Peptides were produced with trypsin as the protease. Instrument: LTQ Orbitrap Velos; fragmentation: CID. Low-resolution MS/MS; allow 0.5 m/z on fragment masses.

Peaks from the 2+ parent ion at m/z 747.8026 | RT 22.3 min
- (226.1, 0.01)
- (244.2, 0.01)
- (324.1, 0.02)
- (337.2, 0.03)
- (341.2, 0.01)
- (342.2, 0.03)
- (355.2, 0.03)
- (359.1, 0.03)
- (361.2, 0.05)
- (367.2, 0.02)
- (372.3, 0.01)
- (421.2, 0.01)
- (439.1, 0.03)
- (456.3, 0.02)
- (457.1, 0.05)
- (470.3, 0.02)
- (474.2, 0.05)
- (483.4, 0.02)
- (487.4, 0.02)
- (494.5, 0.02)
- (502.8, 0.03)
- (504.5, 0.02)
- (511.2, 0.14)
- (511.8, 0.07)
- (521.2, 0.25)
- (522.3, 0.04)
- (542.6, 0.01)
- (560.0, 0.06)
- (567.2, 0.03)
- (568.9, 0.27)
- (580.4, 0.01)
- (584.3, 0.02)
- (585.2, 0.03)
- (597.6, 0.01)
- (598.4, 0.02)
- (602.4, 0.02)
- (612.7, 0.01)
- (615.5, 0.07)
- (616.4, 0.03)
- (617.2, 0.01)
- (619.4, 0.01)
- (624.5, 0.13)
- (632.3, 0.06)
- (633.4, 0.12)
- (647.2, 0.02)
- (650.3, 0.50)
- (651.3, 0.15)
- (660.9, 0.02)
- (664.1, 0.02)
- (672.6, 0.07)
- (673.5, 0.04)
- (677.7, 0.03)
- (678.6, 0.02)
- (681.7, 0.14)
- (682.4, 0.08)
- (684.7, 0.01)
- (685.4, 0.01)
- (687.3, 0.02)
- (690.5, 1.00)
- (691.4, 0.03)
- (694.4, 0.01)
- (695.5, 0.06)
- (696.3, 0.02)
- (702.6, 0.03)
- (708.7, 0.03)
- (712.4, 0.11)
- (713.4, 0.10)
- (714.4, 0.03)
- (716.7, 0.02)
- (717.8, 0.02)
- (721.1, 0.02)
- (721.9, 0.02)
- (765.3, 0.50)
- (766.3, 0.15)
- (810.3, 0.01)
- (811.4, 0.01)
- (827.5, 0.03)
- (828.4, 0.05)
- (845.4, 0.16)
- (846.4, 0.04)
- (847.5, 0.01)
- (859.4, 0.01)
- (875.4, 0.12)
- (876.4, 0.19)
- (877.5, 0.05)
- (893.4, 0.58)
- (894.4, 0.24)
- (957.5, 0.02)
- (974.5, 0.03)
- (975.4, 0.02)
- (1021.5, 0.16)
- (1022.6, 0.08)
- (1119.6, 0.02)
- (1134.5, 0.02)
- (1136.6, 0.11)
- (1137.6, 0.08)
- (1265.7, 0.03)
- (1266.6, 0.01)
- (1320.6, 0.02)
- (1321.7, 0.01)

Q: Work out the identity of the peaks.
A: 690.5 y10²⁺, 893.4 y6, 765.3 y5, 650.3 y4, 568.9 y8²⁺, 521.2 y3, 894.4 y6 13C, 876.4 y6-NH3, 845.4 b7, 1021.5 y7, 651.3 y4 13C, 766.3 y5 13C, 511.2 y7²⁺, 624.5 y9-H2O²⁺, 633.4 y9²⁺, 875.4 y6-H2O, 712.4 b6-H2O, 1136.6 y8, 1022.6 y7 13C, 1137.6 y8 13C, 632.3 y4-H2O, 361.2 y2, 474.2 b4, 877.5 y6-NH3 13C, 828.4 b7-NH3, 457.1 b4-NH3, 522.3 y3 13C, 846.4 b7 13C, 359.1 b3, 974.5 b8, 827.5 b7-H2O, 342.2 b3-NH3, 1265.7 y9, 585.2 b5-NH3, 602.4 b5, 975.4 b8 13C, 584.3 b5-H2O, 1266.6 y9 13C

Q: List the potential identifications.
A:
1. DNEDKQDEC(+57.02)WR [near certain]

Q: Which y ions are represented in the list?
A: y2, y3, y4, y5, y6, y7, y8, y9 and y10.

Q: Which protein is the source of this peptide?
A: Paraflagellar rod protein PR40 (O81156), residues 60 to 70.